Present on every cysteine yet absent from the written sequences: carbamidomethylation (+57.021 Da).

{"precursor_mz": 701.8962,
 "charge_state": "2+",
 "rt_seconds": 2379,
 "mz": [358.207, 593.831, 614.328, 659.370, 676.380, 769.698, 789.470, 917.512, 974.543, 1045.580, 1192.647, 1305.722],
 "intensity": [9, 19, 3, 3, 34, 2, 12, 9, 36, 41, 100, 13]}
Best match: PIFAGQLPFGLSR [99%]
Mods: none | Molecular formula: C67H103N17O16 | Calculated monoisotopic mass: 1401.7769 Da | Precursor error: +0.7 ppm | Share of listed intensity explained: 91% | From protein: Fe-S cluster assembly factor HCF101, chloroplastic (HCF101, Q6STH5) | Protein positions: 162-174 | Order taken from the database: P8-R13
Annotation:
m/z 358.207: b3
m/z 614.328: b6
m/z 676.380: y6
m/z 789.470: y7
m/z 917.512: y8
m/z 974.543: y9
m/z 1045.580: y10
m/z 1192.647: y11
m/z 1305.722: y12

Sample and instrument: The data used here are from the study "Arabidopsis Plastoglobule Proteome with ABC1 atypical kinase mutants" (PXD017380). This one is from Arabidopsis thaliana. Experimental condition: strain: Col-0; time: 2.5 weeks growth; medium: soil, 16 hour photoperiod. Digested with trypsin. The instrument in this experiment was Q Exactive.